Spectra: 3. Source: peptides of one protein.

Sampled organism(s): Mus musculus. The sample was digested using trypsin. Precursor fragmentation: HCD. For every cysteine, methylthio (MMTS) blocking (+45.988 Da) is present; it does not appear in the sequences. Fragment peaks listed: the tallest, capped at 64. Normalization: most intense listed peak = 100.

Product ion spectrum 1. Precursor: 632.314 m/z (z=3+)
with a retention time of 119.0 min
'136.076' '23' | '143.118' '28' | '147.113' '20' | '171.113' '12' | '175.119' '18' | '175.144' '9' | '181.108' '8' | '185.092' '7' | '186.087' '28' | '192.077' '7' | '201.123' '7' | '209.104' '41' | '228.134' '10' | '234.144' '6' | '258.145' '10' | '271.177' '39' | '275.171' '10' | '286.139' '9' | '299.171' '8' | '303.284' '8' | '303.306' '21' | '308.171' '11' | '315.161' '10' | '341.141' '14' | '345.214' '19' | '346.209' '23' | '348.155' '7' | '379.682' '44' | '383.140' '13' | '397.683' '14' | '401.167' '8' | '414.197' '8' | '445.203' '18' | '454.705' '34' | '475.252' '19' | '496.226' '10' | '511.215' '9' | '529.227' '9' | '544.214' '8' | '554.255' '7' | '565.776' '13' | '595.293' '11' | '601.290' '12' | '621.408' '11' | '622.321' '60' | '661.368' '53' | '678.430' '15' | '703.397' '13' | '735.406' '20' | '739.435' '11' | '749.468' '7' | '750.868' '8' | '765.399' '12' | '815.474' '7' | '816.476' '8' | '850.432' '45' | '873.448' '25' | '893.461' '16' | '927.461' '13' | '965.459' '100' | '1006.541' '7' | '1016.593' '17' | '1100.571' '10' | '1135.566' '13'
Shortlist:
  AHVSPHEMLQAVVLCSK, 0.99
Fragment assignments:
- 147.113: y1
- 181.108: a2
- 192.077: y3 2+
- 209.104: b2
- 234.144: y2
- 299.171: int(QAV)
- 308.171: b3
- 315.161: b6 2+
- 379.682: b7 2+
- 383.140: y3
- 445.203: b8 2+
- 496.226: y4
- 565.776: b10 2+
- 595.293: y5
- 601.290: b11 2+
- 750.868: y13 2+
- 765.399: y7
- 893.461: y8
- 1006.541: y9

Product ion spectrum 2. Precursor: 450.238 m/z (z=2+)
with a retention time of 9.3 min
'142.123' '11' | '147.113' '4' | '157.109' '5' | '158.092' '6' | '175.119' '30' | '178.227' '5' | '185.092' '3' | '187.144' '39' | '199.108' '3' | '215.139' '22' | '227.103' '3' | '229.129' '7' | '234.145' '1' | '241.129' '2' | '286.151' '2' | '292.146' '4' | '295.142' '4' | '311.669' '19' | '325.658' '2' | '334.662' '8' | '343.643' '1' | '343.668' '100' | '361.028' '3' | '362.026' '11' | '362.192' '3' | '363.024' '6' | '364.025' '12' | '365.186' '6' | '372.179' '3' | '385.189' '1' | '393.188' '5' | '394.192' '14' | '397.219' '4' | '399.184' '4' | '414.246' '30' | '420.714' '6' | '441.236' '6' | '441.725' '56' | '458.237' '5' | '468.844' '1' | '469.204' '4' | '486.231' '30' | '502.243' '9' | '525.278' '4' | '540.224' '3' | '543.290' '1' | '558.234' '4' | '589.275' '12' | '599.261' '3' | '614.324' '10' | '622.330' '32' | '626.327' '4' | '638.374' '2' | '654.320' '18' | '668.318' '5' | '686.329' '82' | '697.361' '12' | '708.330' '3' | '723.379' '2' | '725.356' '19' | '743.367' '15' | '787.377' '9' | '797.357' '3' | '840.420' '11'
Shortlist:
  REAEPAAR, 0.99
Fragment assignments:
- 157.109: y1-H2O
- 158.092: y1-NH3
- 175.119: y1
- 229.129: y2-NH3
- 286.151: b2
- 292.146: b5 2+
- 397.219: y4-NH3
- 414.246: y4
- 441.236: prec-H2O 2+
- 441.725: prec-NH3 2+
- 458.237: a4
- 469.204: b4-NH3
- 486.231: b4
- 525.278: y5-H2O
- 543.290: y5
- 614.324: y6
- 626.327: a6
- 654.320: b6
- 697.361: a7
- 708.330: b7-NH3
- 725.356: b7
- 743.367: y7
Further peaks fit a co-eluting peptide: ITPSHAM[+15.9949]K/2 at m/z 450.73, with y1 147.113, b2 215.139, y3 365.186, y4 502.243, y5 589.275, y6 686.329, y7 787.377

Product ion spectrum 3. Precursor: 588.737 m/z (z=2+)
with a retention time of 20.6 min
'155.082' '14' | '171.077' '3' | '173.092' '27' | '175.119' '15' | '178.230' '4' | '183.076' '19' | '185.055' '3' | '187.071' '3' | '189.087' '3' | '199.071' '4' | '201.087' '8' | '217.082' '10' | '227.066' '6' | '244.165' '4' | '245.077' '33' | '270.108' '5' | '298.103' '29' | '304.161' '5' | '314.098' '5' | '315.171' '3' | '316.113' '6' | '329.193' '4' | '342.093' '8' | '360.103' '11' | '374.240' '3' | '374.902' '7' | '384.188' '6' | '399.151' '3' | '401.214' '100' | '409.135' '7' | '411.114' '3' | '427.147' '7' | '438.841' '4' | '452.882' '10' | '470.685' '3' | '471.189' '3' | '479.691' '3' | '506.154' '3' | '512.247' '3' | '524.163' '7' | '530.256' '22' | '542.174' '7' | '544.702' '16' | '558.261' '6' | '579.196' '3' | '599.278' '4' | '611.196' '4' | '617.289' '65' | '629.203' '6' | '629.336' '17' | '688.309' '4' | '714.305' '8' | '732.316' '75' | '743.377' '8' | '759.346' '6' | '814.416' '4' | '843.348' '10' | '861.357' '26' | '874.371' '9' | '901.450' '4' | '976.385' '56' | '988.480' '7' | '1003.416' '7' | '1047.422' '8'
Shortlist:
  EADEDSEPER, 0.99
Fragment assignments:
- 173.092: a2
- 175.119: y1
- 183.076: b2-H2O
- 187.071: int(AD)
- 189.087: int(SE-CO)
- 199.071: int(SE-H2O)
- 201.087: b2
- 217.082: int(SE)
- 227.066: int(DE-H2O)
- 245.077: int(DE)
- 298.103: b3-H2O
- 304.161: y2
- 316.113: b3
- 342.093: int(DED-H2O)
- 360.103: int(DED)
- 384.188: y3-NH3
- 401.214: y3
- 427.147: b4-H2O
- 479.691: y8-H2O 2+
- 512.247: y4-H2O
- 530.256: y4
- 542.174: b5-H2O
- 599.278: y5-H2O
- 617.289: y5
- 629.203: b6-H2O
- 714.305: y6-H2O
- 732.316: y6
- 843.348: y7-H2O
- 861.357: y7
- 976.385: y8
- 1047.422: y9

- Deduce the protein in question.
  Ubiquitin carboxyl-terminal hydrolase 39 (Usp39, Q3TIX9).

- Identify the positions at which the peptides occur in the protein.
  REAEPAAR (52-59), EADEDSEPER (76-85), AHVSPHEMLQAVVLCSK (291-307).

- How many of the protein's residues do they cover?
  Coverage 6% (35/564 residues).